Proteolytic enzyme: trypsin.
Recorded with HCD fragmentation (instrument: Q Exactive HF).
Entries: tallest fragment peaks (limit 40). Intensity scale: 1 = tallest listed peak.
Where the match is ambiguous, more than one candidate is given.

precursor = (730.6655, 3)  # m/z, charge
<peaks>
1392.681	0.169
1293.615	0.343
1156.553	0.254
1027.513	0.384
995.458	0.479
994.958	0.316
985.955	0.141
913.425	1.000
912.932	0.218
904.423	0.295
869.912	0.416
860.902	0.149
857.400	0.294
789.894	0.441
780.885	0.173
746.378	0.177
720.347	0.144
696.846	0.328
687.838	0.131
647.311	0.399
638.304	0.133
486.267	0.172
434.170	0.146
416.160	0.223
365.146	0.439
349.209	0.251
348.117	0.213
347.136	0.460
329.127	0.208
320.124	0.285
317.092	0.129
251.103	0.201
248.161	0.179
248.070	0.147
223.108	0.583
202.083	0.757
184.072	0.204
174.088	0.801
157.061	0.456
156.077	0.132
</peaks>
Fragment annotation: 913.425 -> y16 2+; 174.088 -> a2; 202.083 -> b2; 223.108 -> int. SY-CO; 995.458 -> y17 2+ iso1; 347.136 -> b3-H2O; 789.894 -> y14 2+; 365.146 -> b3; 869.912 -> y15 2+; 647.311 -> y11 2+; 1027.513 -> y9; 1293.615 -> y11; 696.846 -> y12 2+; 994.958 -> y17 2+; 904.423 -> y16-H2O 2+; 857.400 -> y7; 1156.553 -> y10; 349.209 -> y3; 348.117 -> b3-NH3; 184.072 -> b2-H2O; 251.103 -> int. SY; 248.161 -> y2; 746.378 -> y13 2+; 780.885 -> y14-H2O 2+; 486.267 -> y4; 1392.681 -> y12; 860.902 -> y15-H2O 2+; 248.070 -> int. SC[Carbamidomethyl]; 434.170 -> b4-H2O; 720.347 -> y6; 985.955 -> y17-H2O 2+; 638.304 -> y11-H2O 2+; 687.838 -> y12-H2O 2+
Rank 1: NSYSC[Carbamidomethyl]SVVHEGLHN[Ammonia-loss]HHTTK
Assignment confidence: favoured
Observed mass: 2188.975 Da